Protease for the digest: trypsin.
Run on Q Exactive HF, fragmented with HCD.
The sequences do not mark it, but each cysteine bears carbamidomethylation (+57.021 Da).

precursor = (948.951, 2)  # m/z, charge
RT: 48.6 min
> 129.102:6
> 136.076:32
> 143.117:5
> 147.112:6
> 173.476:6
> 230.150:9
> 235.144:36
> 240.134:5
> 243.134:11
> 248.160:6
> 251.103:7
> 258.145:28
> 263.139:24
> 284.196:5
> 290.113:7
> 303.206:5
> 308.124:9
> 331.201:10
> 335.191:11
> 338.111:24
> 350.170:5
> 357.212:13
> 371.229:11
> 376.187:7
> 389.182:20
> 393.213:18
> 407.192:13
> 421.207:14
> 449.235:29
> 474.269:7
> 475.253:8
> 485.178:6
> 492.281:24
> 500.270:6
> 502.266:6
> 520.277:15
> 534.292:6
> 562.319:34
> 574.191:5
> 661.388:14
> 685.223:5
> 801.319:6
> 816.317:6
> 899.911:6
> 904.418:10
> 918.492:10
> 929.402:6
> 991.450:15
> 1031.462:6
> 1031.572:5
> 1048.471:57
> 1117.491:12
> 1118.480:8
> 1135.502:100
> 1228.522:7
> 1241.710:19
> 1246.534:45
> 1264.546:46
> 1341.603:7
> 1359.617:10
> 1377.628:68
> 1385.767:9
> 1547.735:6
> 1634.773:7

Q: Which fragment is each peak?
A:
| m/z | ion |
|---|---|
| 147.11 | y1 +K |
| 248.16 | y2 +T |
| 335.19 | y3 +S |
| 449.24 | y4 +N |
| 562.32 | y5 +L |
| 661.39 | y6 +V |
| 904.42 | y7 +Y(+79.97) |
| 991.45 | y8 +S |
| 1048.47 | y9 +G |
| 1135.50 | y10 +S |
| 1264.55 | y11 +E |
| 1377.63 | y12 +L |
| 1547.74 | y14 +GI |
| 1634.77 | y15 +S |
| 263.14 | b2 +VY |
| 350.17 | b3 +S |
| 407.19 | b4 +G |
| 520.28 | b5 +I |
| 129.10 | y1-H2O |
| 230.15 | y2-H2O |
| 1117.49 | y10-H2O |
| 1118.48 | y10-NH3 |
| 1246.53 | y11-H2O |
| 1359.62 | y12-H2O |
| 389.18 | b4-H2O |
| 502.27 | b5-H2O |
| 235.14 | a2 |
| 492.28 | a5 |
| 240.13 | internal SGI-H2O |
| 243.13 | internal LE |
| 251.10 | internal YS |
| 258.15 | internal SGI |
| 284.20 | internal GIL |
| 290.11 | internal YSG-H2O |
| 308.12 | internal YSG |
| 371.23 | internal SGIL |
| 421.21 | internal YSGI |
| 136.08 | Imm-Y |

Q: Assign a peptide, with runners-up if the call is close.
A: VYSGILESGSY(+79.97)VLNSTK
Assignment confidence: high